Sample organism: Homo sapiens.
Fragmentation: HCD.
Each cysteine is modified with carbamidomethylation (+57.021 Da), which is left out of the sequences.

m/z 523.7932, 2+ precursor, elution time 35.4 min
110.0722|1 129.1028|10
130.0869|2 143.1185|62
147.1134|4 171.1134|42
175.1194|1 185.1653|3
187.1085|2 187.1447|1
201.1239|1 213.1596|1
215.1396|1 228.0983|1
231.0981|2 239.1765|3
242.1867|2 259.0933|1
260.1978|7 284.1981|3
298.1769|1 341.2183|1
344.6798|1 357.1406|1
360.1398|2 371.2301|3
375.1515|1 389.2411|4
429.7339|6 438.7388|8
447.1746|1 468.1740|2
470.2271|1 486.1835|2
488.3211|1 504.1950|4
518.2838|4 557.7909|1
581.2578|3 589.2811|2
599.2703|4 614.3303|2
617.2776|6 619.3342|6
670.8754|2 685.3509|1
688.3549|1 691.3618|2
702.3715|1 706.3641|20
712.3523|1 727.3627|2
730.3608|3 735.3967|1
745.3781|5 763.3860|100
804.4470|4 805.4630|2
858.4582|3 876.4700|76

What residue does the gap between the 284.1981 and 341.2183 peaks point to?
Difference 57.0202, in line with glycine (G) (residue mass 57.0215).

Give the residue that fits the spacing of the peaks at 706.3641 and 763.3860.
The step is 57.0219; glycine (G) has residue mass 57.0215 and matches it.

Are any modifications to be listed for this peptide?
Yes, it bears acetylation on the N-terminus.

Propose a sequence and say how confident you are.
(+42.01)-KLGSTEELK
P(correct): 99%
Not ruled out: none

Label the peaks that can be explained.
mz,ion
129.10,y1-H2O
130.09,y1-NH3
143.12,a1
147.11,y1
171.11,b1
231.10,internal TE
242.19,y2-H2O
259.09,internal EE
260.20,y2
284.20,b2
341.22,b3
344.68,y6-H2O++
360.14,internal TEE
371.23,y3-H2O
375.15,internal GSTE
389.24,y3
429.73,y8-H2O++
438.74,y8++
447.17,internal STEE
518.28,y4
619.33,y5
688.35,y6-H2O
706.36,y6
745.38,y7-H2O
763.39,y7
858.46,y8-H2O
876.47,y8